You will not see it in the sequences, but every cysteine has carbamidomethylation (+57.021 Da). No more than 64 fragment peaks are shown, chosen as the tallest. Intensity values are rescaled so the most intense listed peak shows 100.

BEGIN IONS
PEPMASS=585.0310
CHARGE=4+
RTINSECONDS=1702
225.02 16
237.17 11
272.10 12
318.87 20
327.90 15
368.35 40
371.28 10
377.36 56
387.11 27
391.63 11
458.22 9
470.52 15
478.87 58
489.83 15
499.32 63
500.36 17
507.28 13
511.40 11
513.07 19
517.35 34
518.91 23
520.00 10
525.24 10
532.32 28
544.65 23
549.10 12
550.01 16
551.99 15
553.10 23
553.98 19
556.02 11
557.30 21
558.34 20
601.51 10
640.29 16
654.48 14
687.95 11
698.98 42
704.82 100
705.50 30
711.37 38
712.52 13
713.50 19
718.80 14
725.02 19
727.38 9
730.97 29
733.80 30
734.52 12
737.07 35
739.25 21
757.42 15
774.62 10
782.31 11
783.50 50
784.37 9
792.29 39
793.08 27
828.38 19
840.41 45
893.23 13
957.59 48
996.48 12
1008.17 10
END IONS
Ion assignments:
ion	m/z
b(2)	225.02
y(5)^2	327.90
y(6)^2	377.36
b(7)^2	391.63
y(4)	517.35
y(5)	654.48
y(19)^3	704.82
y(13)^2	713.50
b(7)	782.31
b(15)-H2O^2	783.50
b(15)^2	792.29
y(16)^2 or b(8)-H2O	893.23
y(17)^2	957.59
y(18)^2	1008.17
Best match: HSPTEDDESAKAEADVHLKEK as its M+1 isotope [90%]; alternatively EPCGVPNGSYYRPEGTLERR [5%]
The evidence is split between these peptides.
Chemical formula: C97H154N28O39
Matched intensity: 30%
Order not fixed by the main ion series: H1-S2, E5-D7, S9-D15, L18-K21

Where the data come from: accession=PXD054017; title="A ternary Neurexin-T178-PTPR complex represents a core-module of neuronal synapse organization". The study's record names Mus musculus and Rattus norvegicus. Conditions of this sample: material: brain membrane fraction; treatment: affinity purification with anti-GBRG2; method: Orbitrap Elite, CID top10. Digestion of the proteins employed trypsin. Low-resolution MS/MS; allow 0.5 m/z on fragment masses.